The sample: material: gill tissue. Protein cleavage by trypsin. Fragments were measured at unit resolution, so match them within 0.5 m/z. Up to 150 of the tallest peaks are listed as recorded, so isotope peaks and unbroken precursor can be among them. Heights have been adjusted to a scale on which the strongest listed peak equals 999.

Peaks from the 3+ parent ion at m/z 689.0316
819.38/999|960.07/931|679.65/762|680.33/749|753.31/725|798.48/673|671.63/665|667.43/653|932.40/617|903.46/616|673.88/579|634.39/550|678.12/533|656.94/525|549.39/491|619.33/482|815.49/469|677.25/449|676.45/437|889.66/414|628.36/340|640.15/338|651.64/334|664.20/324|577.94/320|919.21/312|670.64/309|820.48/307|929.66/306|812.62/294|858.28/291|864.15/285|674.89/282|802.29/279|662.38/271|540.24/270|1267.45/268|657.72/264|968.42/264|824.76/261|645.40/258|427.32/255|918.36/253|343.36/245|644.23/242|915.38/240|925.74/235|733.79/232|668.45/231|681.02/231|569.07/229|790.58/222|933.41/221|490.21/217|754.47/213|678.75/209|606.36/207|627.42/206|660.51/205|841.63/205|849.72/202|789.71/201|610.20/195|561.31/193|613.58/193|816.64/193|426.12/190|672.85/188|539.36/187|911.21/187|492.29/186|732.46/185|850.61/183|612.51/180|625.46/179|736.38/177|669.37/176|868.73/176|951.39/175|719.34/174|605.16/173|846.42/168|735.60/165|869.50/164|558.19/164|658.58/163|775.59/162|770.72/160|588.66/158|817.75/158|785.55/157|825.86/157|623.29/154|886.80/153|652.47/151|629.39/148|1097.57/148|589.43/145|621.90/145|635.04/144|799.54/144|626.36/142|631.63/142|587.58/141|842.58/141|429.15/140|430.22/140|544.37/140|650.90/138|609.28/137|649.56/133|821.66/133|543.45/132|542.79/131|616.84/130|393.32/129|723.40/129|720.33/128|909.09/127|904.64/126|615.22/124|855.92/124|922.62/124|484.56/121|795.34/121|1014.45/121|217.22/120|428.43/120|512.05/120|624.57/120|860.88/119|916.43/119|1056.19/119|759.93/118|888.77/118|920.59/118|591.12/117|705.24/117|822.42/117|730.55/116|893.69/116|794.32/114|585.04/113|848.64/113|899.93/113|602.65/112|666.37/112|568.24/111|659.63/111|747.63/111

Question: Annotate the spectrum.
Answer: 798.48 [y7] | 929.66 [y8 +M] | 1097.57 [y10 +PA] | 549.39 [y10²⁺] | 577.94 [y11²⁺ +G] | 613.58 [y12²⁺ +A] | 656.94 [y13²⁺ +S] | 925.74 [y17²⁺] | 492.29 [b4] | 606.36 [b5 +N] | 753.31 [b6 +F] | 968.42 [b9 +SAG] | 1267.45 [b12 +PAM] | 634.39 [b12²⁺] | 903.46 [b17²⁺] | 960.07 [b18²⁺ +L] | 569.07 [b11²⁺ or y11-H2O²⁺] | 730.55 [y14²⁺ or b14-H2O²⁺] | 754.47 [b6 M+1] | 799.54 [y7 M+1]

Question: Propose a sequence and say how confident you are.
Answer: SQIYNFSAGPAMLPTQVLK
Certainty: 0.99

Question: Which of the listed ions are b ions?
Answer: b4, b5, b6, b9, b12, b17 and b18.

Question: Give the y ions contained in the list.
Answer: y7, y8, y10, y11, y12, y13 and y17.

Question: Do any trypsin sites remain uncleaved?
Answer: No missed cleavages.

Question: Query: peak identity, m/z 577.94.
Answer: m/z: 577.94 | Ion: y11²⁺ | Description: the last 11 residues (GPAMLPTQVLK), charge 2+